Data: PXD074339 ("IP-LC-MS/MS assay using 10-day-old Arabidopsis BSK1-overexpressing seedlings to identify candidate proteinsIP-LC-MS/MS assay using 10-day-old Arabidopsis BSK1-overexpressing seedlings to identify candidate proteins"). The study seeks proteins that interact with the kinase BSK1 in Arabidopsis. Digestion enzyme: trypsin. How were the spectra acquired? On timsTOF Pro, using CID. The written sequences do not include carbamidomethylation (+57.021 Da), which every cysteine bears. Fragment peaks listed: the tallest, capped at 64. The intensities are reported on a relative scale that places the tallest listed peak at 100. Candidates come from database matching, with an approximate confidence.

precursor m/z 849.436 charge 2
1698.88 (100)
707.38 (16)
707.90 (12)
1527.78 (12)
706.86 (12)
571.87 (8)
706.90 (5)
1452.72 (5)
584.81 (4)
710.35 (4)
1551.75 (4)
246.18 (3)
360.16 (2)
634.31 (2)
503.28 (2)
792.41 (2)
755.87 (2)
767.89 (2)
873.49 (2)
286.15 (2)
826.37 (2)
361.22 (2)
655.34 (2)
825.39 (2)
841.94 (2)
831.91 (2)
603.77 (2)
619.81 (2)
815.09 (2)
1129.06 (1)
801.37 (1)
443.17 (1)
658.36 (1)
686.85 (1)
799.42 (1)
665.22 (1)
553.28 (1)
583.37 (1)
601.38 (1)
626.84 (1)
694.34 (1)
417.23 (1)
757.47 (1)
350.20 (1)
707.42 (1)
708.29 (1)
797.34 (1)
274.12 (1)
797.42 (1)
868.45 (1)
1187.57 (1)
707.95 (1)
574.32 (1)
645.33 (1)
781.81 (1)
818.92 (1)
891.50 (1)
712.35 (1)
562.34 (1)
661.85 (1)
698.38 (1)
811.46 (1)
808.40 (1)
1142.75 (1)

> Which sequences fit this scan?
AVDPFSKKDWYDVK
Probability correct: 99%

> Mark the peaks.
y2	246.18
y3	361.22
y9 2+	584.81
y11 2+	706.86
y5	710.35
y12-NH3 2+	755.87
y6	825.39
b8	873.49
b12	1452.72
y12	1527.78
b13	1551.75

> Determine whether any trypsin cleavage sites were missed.
The peptide has 2, after K7 and K8.

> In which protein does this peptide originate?
Small ribosomal subunit protein eS1z (RPS3AA, Q9CAV0), residues 20 to 33; it is shared, with other genes numbering 1.

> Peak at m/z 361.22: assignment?
The signal at m/z 361.22 is annotated y3: the last 3 residues (DVK), charge 1+.